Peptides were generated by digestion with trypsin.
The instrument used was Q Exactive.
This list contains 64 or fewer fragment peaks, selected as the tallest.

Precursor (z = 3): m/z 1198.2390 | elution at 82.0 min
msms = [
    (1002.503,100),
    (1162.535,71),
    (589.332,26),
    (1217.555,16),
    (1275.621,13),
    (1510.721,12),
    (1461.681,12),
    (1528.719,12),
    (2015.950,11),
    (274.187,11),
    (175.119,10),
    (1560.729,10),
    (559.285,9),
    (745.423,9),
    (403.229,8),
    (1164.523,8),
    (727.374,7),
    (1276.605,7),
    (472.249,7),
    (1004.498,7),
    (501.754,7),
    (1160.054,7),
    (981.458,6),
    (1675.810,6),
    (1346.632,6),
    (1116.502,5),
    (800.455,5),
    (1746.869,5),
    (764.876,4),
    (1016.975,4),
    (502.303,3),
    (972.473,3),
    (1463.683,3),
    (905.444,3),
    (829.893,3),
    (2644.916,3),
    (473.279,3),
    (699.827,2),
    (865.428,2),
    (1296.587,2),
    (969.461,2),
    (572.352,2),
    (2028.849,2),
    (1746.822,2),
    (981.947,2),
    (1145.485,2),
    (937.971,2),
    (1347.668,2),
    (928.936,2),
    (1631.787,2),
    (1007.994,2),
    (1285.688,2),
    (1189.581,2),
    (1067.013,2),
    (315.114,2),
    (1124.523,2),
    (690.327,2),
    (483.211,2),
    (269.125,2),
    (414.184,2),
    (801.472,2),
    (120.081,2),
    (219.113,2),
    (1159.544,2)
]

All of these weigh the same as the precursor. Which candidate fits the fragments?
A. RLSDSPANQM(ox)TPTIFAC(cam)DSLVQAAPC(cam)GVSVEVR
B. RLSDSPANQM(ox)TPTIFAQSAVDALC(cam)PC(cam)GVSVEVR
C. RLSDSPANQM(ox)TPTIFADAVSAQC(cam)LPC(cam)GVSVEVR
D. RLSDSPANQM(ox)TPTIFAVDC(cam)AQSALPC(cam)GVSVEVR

RLSDSPANQM(ox)TPTIFAQSAVDALC(cam)PC(cam)GVSVEVR, labeled B. Matches among the b and y ions: 19 for A, 29 for B, 21 for C and 19 for D.

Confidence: confident
Labelled peaks:
120.081 imm F
175.119 y1+
219.113 FA internal
274.187 y2+
315.114 PC(cam)G internal
403.229 y3+
472.249 b4+
501.754 y9++
502.303 y4+
559.285 b5+
589.332 y5+
699.827 b13-NH3++
727.374 b7+
745.423 y7+
764.876 b14++
829.893 b15-NH3++
865.428 b16-NH3++
905.444 y8+
928.936 b17-H2O++
937.971 b17++
969.461 b9+
972.473 b18-H2O++
981.458 b18++
1002.503 y9+
1007.994 b19-H2O++
1016.975 b19++
1116.502 b10+
1145.485 y10-NH3+
1159.544 b22++
1162.535 y10+
1217.555 b11+
1275.621 y11+
1296.587 b12-H2O+
1346.632 y12+
1461.681 y13+
1510.721 b14-H2O+
1528.719 b14+
1560.729 y14+
1631.787 y15+
1675.810 b15+
1746.869 b16+
2015.950 b19-NH3+